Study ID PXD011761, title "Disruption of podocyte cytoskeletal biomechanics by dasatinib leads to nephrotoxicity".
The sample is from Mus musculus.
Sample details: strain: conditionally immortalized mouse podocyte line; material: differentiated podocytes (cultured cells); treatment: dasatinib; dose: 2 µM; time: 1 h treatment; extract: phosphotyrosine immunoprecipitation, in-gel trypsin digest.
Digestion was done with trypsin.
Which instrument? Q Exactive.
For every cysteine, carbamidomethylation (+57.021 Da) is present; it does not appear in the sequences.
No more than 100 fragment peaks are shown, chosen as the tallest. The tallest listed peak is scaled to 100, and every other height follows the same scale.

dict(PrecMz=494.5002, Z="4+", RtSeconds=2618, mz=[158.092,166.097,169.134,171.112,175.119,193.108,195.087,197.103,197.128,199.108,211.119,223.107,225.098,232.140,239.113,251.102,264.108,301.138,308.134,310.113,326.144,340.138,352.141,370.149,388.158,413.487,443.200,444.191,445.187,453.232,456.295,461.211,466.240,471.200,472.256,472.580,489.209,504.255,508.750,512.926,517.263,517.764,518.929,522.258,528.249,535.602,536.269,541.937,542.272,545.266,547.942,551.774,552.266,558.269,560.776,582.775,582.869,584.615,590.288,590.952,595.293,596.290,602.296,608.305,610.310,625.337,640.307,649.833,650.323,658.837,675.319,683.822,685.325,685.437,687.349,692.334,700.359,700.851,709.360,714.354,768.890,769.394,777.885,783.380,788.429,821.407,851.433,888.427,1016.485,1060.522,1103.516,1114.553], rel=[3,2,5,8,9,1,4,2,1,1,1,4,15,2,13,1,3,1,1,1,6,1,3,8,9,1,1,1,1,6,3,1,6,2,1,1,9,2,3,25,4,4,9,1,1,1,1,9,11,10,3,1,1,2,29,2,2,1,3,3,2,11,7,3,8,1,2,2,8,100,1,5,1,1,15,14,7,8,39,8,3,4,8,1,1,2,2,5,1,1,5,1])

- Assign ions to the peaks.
  658.837	y11++
709.360	y12++
560.776	y9++
225.098	int. SH
692.334	y5
239.113	int. HT
175.119	y1
388.158	int. YSH
489.209	int. YSHT
518.929	y13+++
777.885	y13++
700.851	y12-NH3++
650.323	y11-NH3++
610.310	y10++
171.112	b2
370.149	int. YSH-H2O
700.359	y12-H2O++
602.296	y15+++
453.232	y7++
466.240	y3
326.144	int. SHT
169.134	int. PV-CO
1103.516	y9-NH3
888.427	y7-NH3
223.107	int. YS-CO
517.764	y8++ 13C
769.394	y13-H2O++ 13C
517.263	y8++
508.750	y8-NH3++
547.942	y14+++
158.092	y1-NH3
768.890	y13-H2O++
197.103	int. SH-CO
558.269	b5
821.407	y14++
649.833	y11-H2O++
1016.485	y8-NH3
625.337	int. PVSQGR
211.119	int. HT-CO
197.128	int. PV
552.266	y9-NH3++
308.134	int. SHT-H2O
251.102	int. YS
551.774	y9-H2O++
199.108	int. TP

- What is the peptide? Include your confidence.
  1. GIYSHTPVSQGRPEQYR (confident, 99%)

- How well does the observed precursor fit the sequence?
  +0.5 ppm, based on a calculated m/z of 494.5000.

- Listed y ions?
  y1, y3, y5, y7, y8, y9, y10, y11, y12, y13, y14 and y15.

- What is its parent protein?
  Tubulointerstitial nephritis antigen-like (Tinagl1, Q99JR5), residues 378 to 394.